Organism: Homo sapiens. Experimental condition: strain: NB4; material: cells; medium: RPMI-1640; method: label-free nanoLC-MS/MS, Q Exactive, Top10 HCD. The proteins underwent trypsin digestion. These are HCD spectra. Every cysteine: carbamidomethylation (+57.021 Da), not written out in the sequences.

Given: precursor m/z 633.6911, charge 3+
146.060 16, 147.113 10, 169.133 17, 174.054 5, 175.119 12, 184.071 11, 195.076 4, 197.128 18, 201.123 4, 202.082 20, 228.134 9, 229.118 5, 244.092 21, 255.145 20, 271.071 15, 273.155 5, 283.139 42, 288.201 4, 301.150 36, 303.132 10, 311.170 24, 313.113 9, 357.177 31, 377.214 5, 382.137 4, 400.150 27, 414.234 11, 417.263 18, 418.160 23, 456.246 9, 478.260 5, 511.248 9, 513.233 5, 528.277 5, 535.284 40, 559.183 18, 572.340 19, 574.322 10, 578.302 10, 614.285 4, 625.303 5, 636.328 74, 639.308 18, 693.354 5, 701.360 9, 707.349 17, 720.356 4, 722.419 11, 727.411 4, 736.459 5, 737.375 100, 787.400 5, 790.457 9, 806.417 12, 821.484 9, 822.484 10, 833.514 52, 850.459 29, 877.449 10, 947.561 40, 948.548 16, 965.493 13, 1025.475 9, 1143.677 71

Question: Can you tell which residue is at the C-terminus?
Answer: The residue is lysine (K).

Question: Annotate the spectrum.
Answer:
y1 147.113
y6 736.459
y7 833.514
y7 2+ 417.263
y8 947.561
y10 1143.677
y10 2+ 572.340
b2 202.082
b3 301.150
b4 414.234
b2-H2O 184.071
b3-H2O 283.139
b5-H2O 511.248
b6-H2O 639.308
a3 273.155
int(PVN) 311.170
int(LDQ) 357.177
int(VLDQ) 456.246
int(PSLYL) 574.322

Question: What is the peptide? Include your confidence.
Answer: {"(carb)-GTVLDQVPVNPSLYLIK": 0.99}

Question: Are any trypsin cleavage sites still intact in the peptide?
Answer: None were missed.

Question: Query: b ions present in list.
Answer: b2, b3 and b4.

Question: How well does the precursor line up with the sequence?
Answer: Compared with the calculated m/z (633.6910), the error amounts to +0.1 ppm.

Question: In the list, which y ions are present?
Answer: y1, y6, y7, y8 and y10.